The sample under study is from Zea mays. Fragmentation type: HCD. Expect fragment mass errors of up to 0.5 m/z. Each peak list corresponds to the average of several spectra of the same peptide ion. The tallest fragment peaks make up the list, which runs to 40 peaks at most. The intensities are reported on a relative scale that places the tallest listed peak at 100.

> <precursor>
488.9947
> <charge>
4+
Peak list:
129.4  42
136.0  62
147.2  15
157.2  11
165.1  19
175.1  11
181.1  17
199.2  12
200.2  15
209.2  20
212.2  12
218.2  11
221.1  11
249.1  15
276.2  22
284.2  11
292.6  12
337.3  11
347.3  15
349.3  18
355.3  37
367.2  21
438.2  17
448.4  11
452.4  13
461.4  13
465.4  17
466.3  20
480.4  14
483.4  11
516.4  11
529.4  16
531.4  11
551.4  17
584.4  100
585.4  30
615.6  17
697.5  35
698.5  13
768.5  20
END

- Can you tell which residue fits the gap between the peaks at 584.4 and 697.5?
  With a residue mass of 113.1, leucine or isoleucine (L/I) matches the gap of 113.1.

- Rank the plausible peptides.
  M[+15.9949]QAM[+15.9949]TKPTYTAITQHAK
Posterior probability: 99%

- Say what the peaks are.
  Imm-Y 136.0
y1+ 147.2
y2+ 218.2
b2+ 276.2
y3-H2O+ 337.3
b3+ 347.3
y6++ 349.3
y3+ 355.3
b8-H2O++ 452.4
b8++ 461.4
y4+ 483.4
y5+ 584.4
y5+ iso1 585.4
y6+ 697.5
y6+ iso1 698.5
y7+ 768.5

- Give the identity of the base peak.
  The peak at m/z 584.4 is y5+: the last 5 residues (TQHAK), charge 1+.

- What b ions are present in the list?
  b2, b3 and b8.

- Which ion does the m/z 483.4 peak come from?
  It is y4+ at m/z 483.4: the last 4 residues (QHAK), charge 1+.